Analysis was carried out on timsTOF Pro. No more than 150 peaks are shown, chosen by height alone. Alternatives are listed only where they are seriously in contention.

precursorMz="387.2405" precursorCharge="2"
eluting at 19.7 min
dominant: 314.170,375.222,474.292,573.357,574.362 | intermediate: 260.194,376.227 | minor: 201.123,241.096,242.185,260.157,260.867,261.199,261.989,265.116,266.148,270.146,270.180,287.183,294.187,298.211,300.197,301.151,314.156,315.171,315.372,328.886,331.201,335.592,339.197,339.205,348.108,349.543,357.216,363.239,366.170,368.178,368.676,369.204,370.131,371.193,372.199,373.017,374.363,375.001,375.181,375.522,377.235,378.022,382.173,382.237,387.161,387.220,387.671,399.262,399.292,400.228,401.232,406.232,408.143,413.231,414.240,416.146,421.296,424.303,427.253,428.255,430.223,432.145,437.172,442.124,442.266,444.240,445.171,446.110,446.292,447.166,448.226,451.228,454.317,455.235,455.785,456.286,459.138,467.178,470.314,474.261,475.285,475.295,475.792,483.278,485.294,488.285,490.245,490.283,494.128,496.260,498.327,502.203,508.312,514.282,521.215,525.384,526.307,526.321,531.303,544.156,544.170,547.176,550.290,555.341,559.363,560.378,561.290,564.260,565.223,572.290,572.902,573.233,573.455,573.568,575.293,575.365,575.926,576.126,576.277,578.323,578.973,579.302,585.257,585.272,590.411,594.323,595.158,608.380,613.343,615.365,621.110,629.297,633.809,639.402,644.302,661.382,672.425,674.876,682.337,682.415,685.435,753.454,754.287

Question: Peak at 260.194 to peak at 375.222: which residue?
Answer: Peak-to-peak difference 115.028; matches aspartate (D), residue mass 115.027.

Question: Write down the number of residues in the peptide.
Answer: It contains 7 residues.

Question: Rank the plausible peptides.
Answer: TVVVDLK (confidence 0.99)

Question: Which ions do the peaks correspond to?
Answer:
b2: 201.12
y2-H2O: 242.19
y2: 260.19
y2 M+1: 261.20
y5 2+: 287.18
internal VVV: 298.21
b3: 300.20
internal VVD: 314.17
internal VVD M+1: 315.17
y3-H2O: 357.22
y3: 375.22
y3 M+1: 376.23
b4: 399.26
internal VVDL: 427.25
y4-H2O: 456.29
y4: 474.29
y4 M+1: 475.30
b5: 514.28
y5-H2O: 555.34
y5: 573.36
y5 M+1: 574.36
y5 M+2: 575.37
y6: 672.43

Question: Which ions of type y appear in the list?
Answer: y2, y3, y4, y5 and y6.

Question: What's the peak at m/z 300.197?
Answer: m/z 300.197 is b3: the first 3 residues (TVV), charge 1+.